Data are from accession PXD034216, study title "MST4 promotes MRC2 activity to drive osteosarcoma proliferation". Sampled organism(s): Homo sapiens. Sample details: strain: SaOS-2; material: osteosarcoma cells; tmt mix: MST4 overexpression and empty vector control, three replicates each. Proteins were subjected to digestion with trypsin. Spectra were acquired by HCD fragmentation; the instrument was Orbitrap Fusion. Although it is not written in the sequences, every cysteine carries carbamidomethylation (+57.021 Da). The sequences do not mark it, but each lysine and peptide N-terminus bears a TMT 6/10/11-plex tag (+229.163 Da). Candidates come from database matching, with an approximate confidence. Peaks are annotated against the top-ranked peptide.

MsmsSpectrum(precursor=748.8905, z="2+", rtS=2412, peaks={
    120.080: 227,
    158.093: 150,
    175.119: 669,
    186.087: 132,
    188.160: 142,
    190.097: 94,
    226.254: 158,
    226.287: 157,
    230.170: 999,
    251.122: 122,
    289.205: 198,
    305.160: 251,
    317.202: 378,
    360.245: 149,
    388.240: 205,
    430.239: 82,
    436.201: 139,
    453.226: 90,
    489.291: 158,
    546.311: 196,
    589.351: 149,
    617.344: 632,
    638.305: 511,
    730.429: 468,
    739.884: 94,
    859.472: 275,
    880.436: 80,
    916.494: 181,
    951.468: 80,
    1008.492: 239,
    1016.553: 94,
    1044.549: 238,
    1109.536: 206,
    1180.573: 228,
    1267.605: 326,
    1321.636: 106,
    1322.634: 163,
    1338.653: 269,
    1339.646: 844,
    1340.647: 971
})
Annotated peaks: immonium F (120.08); y(1)-NH3 (158.09); y(1) (175.12); internal GQ (186.09); intact tag (230.17); a(1) (289.21); y(2)-NH3 (305.16); b(1) (317.20); a(2) (360.25); b(2) (388.24); y(3)-NH3 (436.20); y(3) (453.23); b(3) (489.29); b(4) (546.31); a(5) (589.35); b(5) (617.34); y(5) (638.31); b(6) (730.43); precursor-H2O²⁺ (739.88); b(7) (859.47); y(7) (880.44); b(8) (916.49); y(8) (951.47); y(9) (1008.49); a(9) (1016.55); b(9) (1044.55); y(10) (1109.54); y(11) (1180.57)
Top candidate: SATGALEGQMFR 0.99
Formula: C61[13C]4H106N17[15N]O20S
Mass error: +0.6 ppm
Matched intensity: 68%
Bonds covered: 10 of 11
Measured neutral mass: 1495.766 Da
Peptide ends: one end was not made by the enzyme